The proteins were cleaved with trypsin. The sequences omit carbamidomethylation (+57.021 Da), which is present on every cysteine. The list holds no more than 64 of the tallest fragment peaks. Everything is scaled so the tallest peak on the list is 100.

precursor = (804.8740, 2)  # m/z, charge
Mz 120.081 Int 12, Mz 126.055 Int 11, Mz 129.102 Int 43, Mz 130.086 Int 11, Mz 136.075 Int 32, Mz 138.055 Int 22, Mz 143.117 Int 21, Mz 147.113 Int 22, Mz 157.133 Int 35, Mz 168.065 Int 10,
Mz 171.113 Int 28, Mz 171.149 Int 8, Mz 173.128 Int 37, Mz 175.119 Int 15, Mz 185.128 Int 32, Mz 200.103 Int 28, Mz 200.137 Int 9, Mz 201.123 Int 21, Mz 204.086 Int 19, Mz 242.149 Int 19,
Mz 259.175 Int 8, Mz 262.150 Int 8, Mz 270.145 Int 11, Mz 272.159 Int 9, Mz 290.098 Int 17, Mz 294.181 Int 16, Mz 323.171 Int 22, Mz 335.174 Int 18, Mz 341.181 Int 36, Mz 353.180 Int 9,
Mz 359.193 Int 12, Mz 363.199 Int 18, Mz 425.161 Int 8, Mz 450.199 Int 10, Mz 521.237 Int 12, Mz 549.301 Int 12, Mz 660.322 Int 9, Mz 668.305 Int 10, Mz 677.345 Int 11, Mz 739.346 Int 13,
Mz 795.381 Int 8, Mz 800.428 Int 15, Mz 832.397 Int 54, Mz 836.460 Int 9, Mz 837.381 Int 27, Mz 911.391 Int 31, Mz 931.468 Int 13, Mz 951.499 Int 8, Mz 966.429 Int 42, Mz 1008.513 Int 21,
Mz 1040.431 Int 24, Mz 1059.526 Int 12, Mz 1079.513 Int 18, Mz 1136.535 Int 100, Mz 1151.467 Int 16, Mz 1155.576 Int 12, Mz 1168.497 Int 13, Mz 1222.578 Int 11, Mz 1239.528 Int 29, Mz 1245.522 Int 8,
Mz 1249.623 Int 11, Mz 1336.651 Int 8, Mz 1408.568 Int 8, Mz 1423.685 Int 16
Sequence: GLAQAQEGDAFADGMK
Probability: 99%
Mods: none
Chemical formula: C67H105N19O25S
Monoisotopic mass: 1607.7250 Da
Cleavages seen: 12 of 15
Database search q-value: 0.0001
Annotated peaks: 120.081 imm F, 129.102 y(1)-H2O+, 130.086 y(1)-NH3+, 143.117 a(2)+, 147.113 y(1)+, 171.113 b(2)+, 242.149 b(3)+, 335.174 y(3)+, 353.180 b(4)-NH3+, 450.199 y(4)+, 521.237 y(5)+, 668.305 y(6)+, 739.346 y(7)+, 911.391 y(9)+, 1040.431 y(10)+, 1151.467 y(11)-NH3+, 1168.497 y(11)+, 1239.528 y(12)+